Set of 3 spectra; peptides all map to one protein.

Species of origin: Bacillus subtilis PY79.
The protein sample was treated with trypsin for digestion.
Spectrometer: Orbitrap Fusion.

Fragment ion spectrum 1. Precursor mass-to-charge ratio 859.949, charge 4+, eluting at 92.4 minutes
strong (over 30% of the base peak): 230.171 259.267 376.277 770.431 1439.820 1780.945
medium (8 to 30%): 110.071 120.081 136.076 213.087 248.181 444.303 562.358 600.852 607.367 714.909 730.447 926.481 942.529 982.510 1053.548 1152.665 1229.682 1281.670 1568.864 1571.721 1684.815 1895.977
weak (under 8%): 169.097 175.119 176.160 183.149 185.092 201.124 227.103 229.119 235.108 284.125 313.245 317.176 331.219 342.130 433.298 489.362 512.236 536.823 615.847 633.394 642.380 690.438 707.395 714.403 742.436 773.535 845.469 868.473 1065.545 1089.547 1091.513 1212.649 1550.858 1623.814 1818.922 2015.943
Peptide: (tmt)-TLYYPDAIDFLDPDEPIPGRNDQSVK(tmt)
ID confidence: 0.99
Annotated peaks:
120.081 → Imm-F
136.076 → Imm-Y
185.092 → int(PD-28)
201.124 → int(ID-28)
213.087 → int(PD)
227.103 → int(EP)
229.119 → int(ID)
230.171 → cleaved tag
284.125 → int(PDA)
331.219 → b1
342.130 → int(PDE)
376.277 → y1
444.303 → b2
512.236 → int(PDAID)
607.367 → b3
690.438 → y4
742.436 → a4
770.431 → b4
982.510 → b6
1053.548 → b7
1212.649 → y9-17
1229.682 → y9
1281.670 → b9
1439.820 → y11
1550.858 → y12-18
1568.864 → y12
1780.945 → y14
1895.977 → y15

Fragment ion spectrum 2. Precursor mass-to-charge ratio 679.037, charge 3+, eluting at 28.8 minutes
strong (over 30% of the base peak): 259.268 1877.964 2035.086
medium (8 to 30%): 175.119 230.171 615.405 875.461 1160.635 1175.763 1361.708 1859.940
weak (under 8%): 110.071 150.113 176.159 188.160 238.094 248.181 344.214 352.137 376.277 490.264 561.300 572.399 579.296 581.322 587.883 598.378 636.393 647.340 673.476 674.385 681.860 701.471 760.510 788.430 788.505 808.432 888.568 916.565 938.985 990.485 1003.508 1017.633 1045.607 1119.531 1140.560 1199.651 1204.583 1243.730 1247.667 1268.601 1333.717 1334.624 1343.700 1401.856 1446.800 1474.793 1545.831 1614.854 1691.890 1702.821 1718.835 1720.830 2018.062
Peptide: (tmt)-NK(tmt)SQEDSNLASVER
ID confidence: 0.90
Annotated peaks:
175.119 → y1
230.171 → cleaved tag
344.214 → b1
490.264 → y4
561.300 → y5
673.476 → a2
674.385 → y6
701.471 → b2
760.510 → a3
788.430 → y7
788.505 → b3
875.461 → y8
888.568 → a4
916.565 → b4
990.485 → y9
1045.607 → b5
1119.531 → y10
1160.635 → b6
1247.667 → b7
1333.717 → a8
1334.624 → y12
1343.700 → b8-18
1361.708 → b8
1446.800 → a9
1474.793 → b9
1545.831 → b10
1614.854 → b11-18
1691.890 → y13
2035.086 → p

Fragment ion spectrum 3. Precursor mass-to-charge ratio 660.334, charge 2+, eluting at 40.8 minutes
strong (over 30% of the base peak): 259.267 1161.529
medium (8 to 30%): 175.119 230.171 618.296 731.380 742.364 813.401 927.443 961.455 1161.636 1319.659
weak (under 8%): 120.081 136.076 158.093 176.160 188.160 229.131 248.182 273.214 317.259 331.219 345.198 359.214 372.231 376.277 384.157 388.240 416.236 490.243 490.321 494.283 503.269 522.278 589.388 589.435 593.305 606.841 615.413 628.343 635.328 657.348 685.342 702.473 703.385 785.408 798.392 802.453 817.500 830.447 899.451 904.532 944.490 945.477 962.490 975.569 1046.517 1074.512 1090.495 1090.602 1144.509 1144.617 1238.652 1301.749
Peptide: (tmt)-EYYGANFAR
ID confidence: 0.99
Annotated peaks:
120.081 → Imm-F
136.076 → Imm-Y
158.093 → y1-17
175.119 → y1
229.131 → y2-17
230.171 → cleaved tag
331.219 → a1
359.214 → b1
384.157 → int(YYG)
490.243 → y4-17
494.283 → a2
522.278 → b2
618.296 → y6-17
635.328 → y6
657.348 → a3
685.342 → b3
742.364 → b4
785.408 → a5
798.392 → y7
813.401 → b5
899.451 → a6
927.443 → b6
961.455 → y8
1046.517 → a7
1074.512 → b7
1319.659 → p

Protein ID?
Uncharacterized FAD-linked oxidoreductase YvdP (yvdP, O06997).

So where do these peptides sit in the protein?
TLYYPDAIDFLDPDEPIPGRNDQSVK (282-307), NKSQEDSNLASVER (375-388), EYYGANFAR (415-423).

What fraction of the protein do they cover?
That is 49 of 447 residues, so 11%.